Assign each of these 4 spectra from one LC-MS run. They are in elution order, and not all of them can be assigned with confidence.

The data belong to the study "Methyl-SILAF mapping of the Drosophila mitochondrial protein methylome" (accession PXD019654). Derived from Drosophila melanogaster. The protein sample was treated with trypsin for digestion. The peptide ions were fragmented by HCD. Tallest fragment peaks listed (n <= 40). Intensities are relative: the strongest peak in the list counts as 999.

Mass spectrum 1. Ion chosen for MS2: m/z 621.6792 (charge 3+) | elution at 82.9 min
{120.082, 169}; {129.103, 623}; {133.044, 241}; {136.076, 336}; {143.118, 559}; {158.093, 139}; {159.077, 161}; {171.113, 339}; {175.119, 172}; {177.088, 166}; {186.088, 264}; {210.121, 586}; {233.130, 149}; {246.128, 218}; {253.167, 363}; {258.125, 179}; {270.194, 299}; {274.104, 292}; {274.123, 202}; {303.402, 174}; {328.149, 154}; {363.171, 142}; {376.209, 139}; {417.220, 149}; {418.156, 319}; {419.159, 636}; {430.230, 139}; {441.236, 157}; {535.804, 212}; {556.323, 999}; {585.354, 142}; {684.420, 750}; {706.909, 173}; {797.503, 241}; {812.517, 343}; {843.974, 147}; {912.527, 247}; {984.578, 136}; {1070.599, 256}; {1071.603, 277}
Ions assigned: y2 = 177.088; b2 = 270.194; b5 = 585.354; b6 = 684.420; b7 = 812.517; b16²⁺ = 843.974; y2-H2O = 159.077; y3-NH3 = 274.104; b2-NH3 = 253.167; b3-H2O²⁺ = 175.119; b10-H2O²⁺ = 556.323; b13-H2O²⁺ = 706.909; F immonium = 120.082; Y immonium = 136.076
Best hit: LRPAFVKPYGTVTAANAS (prob. 90%)

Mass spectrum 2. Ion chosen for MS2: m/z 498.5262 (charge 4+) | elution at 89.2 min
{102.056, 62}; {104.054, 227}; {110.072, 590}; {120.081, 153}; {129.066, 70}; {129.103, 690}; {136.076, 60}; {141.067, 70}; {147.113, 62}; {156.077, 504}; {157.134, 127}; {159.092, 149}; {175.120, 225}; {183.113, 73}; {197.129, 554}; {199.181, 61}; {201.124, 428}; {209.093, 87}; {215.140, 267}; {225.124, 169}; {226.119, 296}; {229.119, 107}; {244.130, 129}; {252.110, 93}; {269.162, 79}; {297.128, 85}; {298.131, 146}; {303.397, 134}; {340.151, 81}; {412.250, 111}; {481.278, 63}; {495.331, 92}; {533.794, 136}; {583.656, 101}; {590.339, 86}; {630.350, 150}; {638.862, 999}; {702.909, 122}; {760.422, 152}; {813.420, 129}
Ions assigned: y1 = 175.120; y6²⁺ = 412.250; y8²⁺ = 533.794; y9²⁺ = 590.339; y10²⁺ = 638.862; y11²⁺ = 702.909; y12²⁺ = 760.422; y10-NH3²⁺ = 630.350; b2-H2O = 225.124; b3-H2O = 340.151; a1 = 102.056; a2 = 215.140; H immonium = 110.072
Best hit: ELDLDKPLNEHELIRR via the M+1 peak (prob. 90%)

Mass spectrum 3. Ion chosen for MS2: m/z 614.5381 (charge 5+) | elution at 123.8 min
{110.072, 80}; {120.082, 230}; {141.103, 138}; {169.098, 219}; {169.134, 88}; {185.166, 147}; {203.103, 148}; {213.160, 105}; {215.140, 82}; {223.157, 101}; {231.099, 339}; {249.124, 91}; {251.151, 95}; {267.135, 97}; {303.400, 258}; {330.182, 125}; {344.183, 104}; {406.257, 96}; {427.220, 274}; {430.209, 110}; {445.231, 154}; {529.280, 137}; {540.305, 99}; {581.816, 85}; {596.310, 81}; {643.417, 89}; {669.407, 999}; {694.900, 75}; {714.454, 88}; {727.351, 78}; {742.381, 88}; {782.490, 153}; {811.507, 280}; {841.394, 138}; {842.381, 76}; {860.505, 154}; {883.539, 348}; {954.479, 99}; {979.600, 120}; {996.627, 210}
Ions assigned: y8 = 727.351; y9 = 841.394; y10 = 954.479; b2 = 251.151; b11²⁺ = 581.816; b13²⁺ = 694.900; a2 = 223.157; H immonium = 110.072; F immonium = 120.082
Best hit: HIADLAGNKEIILPVPAFNVINGGSHAGNK via the M+2 peak (prob. 30%); alternatively HIADLAGNKEIILPVPAFN[Deamidated]VINGGSHAGNK via the M+1 peak (prob. 25%)

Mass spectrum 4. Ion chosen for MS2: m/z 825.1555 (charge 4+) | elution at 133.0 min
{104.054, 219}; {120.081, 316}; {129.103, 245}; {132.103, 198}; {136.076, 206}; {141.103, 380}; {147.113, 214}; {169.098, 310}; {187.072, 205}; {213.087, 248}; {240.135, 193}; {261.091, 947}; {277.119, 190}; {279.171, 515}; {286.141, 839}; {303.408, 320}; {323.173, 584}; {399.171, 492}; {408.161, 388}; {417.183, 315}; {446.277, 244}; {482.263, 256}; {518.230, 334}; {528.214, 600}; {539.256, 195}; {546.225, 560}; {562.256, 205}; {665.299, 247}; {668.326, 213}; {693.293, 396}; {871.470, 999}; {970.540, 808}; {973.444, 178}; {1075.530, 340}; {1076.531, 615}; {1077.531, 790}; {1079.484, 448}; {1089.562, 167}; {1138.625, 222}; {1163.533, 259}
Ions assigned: y1 = 147.113; y4 = 482.263; y6 = 668.326; y17²⁺ = 973.444; y19²⁺ = 1079.484; y21²⁺ = 1163.533; b4 = 446.277; b9 = 871.470; b10 = 970.540; b12 = 1138.625; y1-H2O = 129.103; b2-NH3 = 169.098; M immonium = 104.054; F immonium = 120.081; Y immonium = 136.076
Best hit: KGFIGPGVDVPAPDMGTGEREMSWIADTYAK via the M+2 peak (prob. 90%)